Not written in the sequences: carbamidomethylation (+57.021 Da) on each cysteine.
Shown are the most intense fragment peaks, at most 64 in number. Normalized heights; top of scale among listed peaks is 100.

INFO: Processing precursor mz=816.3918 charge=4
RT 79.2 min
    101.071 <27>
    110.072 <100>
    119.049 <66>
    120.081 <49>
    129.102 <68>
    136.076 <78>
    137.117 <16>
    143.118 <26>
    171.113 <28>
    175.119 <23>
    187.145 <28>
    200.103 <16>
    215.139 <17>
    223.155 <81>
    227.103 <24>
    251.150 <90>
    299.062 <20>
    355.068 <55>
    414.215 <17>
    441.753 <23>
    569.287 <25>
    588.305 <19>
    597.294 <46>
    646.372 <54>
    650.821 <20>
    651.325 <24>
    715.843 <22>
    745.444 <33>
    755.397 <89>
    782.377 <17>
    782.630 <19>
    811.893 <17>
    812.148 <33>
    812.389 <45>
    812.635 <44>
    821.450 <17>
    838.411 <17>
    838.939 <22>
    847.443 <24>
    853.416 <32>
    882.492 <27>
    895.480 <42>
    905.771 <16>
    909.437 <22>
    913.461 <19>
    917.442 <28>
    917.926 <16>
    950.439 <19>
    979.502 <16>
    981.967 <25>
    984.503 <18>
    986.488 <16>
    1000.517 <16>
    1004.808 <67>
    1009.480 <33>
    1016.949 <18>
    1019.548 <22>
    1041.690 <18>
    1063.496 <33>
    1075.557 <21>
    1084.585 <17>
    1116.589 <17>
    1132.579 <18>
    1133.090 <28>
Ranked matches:
#1 HIYHSELEKYEQACNEFTTHVMNLLR | probable
Formula: C143H216N40O44S2 | Calculated mass: 3261.5336 Da | Explained intensity: 49% | Bonds covered: 12 of 25 | Organism: Homo sapiens | Observed mass: 3261.538 Da
Interpreted peaks:
| m/z | ion |
|---|---|
| 101.071 | imm. Q |
| 110.072 | imm. H |
| 120.081 | imm. F |
| 136.076 | imm. Y |
| 175.119 | y1 |
| 200.103 | int QA |
| 223.155 | a2 |
| 251.150 | b2 |
| 414.215 | b3 |
| 441.753 | y7^2+ |
| 569.287 | b9^2+ |
| 646.372 | y5 |
| 650.821 | b10^2+ |
| 651.325 | b10^2+ isotope |
| 745.444 | y6 |
| 811.893 | precursor-H2O^4+ |
| 812.148 | precursor-NH3^4+ |
| 853.416 | y14^2+ |
| 882.492 | y7 |
| 917.442 | y15^2+ |
| 950.439 | y23^3+ |
| 981.967 | y16^2+ |
| 1004.808 | y24^3+ |
| 1009.480 | b8 |
| 1063.496 | y17^2+ |
| 1084.585 | y9 |

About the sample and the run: This sample is of Homo sapiens origin. The sample: strain: Jurkat; extract: K-GG peptide immunoprecipitation; method: SILAC triple labelling (light/medium/heavy), basic reversed-phase fractionation; fraction: basic reversed-phase fraction 7. The proteins had been digested by trypsin. The technique used to fragment the peptides was HCD.